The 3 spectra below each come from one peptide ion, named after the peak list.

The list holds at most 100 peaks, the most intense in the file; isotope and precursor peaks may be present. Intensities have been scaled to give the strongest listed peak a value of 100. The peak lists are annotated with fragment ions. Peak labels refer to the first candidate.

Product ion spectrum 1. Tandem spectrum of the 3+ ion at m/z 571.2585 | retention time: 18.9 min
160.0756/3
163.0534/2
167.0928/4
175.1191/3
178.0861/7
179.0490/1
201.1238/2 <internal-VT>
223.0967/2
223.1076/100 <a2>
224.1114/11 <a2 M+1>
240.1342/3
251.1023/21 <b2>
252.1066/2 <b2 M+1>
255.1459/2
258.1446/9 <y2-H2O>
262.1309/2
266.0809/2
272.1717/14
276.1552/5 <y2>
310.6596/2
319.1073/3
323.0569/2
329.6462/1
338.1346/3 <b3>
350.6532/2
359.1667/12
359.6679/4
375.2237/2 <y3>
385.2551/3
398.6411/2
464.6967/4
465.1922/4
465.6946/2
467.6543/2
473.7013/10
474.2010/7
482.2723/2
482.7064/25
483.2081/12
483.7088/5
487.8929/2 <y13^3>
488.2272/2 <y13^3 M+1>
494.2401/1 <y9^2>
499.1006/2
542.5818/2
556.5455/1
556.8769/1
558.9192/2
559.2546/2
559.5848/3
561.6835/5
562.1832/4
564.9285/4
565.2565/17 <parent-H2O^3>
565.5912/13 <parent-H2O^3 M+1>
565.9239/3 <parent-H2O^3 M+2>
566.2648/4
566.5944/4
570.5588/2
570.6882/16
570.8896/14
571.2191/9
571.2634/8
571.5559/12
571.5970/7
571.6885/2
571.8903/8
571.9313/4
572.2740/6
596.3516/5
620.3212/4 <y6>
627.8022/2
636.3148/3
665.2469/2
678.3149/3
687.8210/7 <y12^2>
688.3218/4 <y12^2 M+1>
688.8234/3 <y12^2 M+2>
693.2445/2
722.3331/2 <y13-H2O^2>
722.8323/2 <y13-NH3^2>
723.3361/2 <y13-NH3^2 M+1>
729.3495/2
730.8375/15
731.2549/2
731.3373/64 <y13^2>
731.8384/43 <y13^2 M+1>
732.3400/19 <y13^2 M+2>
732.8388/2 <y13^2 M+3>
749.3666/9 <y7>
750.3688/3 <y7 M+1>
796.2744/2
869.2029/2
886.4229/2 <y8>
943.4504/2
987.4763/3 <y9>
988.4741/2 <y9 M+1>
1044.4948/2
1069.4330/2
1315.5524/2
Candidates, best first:
1) SYSC[Carbamidomethyl]QVTHEGSTVEK | 99%
Mods: carbamidomethylation on C4 | Residues the ladder does not order: S1-Y2, C4-V6, G10-T12, E14-K15

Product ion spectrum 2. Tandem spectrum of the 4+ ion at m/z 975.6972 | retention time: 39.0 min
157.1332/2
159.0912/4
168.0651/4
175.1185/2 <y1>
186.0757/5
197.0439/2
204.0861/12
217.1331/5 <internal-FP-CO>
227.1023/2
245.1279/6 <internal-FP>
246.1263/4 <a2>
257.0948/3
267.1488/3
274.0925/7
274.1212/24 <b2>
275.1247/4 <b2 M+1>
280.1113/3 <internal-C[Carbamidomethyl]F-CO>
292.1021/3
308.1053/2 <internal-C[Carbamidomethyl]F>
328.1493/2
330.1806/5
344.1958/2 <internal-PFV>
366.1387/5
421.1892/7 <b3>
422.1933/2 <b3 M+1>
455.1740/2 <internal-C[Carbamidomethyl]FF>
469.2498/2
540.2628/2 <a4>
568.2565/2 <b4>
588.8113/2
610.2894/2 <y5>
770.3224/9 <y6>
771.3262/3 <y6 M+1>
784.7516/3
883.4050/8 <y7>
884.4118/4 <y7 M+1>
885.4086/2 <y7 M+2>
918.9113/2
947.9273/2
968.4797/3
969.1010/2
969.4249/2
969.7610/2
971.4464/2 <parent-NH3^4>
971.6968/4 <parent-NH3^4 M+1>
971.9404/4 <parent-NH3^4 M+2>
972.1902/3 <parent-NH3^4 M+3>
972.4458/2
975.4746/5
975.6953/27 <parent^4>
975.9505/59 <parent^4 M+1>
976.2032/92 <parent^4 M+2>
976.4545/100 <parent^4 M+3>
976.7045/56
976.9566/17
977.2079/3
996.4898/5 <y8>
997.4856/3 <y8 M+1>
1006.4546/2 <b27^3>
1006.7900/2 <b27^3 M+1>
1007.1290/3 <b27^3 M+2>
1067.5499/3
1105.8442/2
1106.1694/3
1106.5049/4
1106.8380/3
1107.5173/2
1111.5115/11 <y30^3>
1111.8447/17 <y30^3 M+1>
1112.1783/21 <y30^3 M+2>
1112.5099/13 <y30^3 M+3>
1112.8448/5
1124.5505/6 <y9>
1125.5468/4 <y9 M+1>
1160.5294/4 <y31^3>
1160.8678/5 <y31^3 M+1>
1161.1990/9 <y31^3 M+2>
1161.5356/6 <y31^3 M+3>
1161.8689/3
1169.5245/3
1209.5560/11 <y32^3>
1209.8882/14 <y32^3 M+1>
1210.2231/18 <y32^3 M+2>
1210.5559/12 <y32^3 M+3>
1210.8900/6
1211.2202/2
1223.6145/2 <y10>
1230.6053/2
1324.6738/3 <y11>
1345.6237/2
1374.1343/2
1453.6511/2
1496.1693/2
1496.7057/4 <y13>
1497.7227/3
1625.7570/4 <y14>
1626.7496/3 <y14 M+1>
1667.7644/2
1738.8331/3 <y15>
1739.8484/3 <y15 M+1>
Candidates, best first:
1) LC[Carbamidomethyl]FFPFVENGHSESSGQTHLEGDTVQIIC[Carbamidomethyl]NTGYR | 99%
Mods: carbamidomethylation on C2 and carbamidomethylation on C29 | Residues the ladder does not order: L1-C2, P5-H19, G22-D23, N30-Y33

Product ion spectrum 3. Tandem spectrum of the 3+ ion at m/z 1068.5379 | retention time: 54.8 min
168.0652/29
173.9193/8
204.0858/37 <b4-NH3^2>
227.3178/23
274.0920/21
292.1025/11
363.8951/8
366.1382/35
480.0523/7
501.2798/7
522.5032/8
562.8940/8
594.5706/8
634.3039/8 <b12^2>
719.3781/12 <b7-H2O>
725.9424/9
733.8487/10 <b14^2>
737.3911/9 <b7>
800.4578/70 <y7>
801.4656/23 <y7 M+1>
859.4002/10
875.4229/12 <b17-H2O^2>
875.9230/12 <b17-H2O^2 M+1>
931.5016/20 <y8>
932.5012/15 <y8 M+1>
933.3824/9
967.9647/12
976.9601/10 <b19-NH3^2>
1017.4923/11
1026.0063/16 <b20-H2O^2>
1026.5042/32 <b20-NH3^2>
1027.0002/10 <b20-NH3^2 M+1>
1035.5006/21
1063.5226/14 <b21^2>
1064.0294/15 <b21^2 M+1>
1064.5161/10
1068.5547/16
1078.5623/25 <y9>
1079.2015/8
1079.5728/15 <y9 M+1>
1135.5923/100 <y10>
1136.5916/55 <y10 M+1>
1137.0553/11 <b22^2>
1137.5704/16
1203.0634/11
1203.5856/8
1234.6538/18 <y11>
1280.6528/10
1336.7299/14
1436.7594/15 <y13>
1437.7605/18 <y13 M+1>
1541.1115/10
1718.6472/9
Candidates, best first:
1) HQGTITVNEEGTQATTVTTVGFMPLSTQVR | 90%
Mods: none | Residues the ladder does not order: H1-V7, N8-T12, Q13-A14, T15-V17, P24-R30

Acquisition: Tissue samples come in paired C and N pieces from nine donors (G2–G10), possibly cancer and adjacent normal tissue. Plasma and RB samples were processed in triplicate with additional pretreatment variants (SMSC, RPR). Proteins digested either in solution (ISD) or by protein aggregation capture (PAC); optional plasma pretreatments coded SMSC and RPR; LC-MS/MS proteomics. Recorded for this sample: material: plasma. The proteins underwent trypsin digestion. Fragmentation type: HCD.